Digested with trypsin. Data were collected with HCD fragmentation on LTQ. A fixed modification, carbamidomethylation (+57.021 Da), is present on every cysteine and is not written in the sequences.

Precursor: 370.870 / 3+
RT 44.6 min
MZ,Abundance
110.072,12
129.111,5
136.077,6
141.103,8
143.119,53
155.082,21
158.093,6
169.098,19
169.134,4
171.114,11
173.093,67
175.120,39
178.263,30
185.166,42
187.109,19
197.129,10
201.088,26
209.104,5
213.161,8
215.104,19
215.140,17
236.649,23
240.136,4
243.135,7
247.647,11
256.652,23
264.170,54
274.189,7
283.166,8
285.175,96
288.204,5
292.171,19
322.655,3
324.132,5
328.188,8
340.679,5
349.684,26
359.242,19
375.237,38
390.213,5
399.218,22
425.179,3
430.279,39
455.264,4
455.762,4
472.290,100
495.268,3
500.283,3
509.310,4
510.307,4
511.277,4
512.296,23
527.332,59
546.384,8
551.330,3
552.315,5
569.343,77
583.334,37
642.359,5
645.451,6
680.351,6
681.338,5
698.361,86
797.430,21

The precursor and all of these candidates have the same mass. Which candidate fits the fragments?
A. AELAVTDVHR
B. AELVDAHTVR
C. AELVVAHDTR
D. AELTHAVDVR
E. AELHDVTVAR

It is B, AELVDAHTVR. Looking at matched b and y ions, we get 5 for A, 13 for B, 8 for C, 6 for D and 5 for E.

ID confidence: 0.99
Fragment matches: 110.072 immonium H, 158.093 y1-NH3, 173.093 a2, 175.120 y1, 201.088 b2, 247.647 y4-H2O 2+, 256.652 y4 2+, 274.189 y2, 283.166 y5-H2O 2+, 292.171 y5 2+, 324.132 DAH internal, 328.188 LVD internal, 340.679 y6-H2O 2+, 349.684 y6 2+, 375.237 y3, 390.213 y7-H2O 2+, 399.218 y7 2+, 425.179 DAHT internal, 455.762 y8 2+, 495.268 y4-NH3, 511.277 y9-H2O 2+, 512.296 y4, 583.334 y5, 680.351 y6-H2O, 681.338 y6-NH3, 698.361 y6, 797.430 y7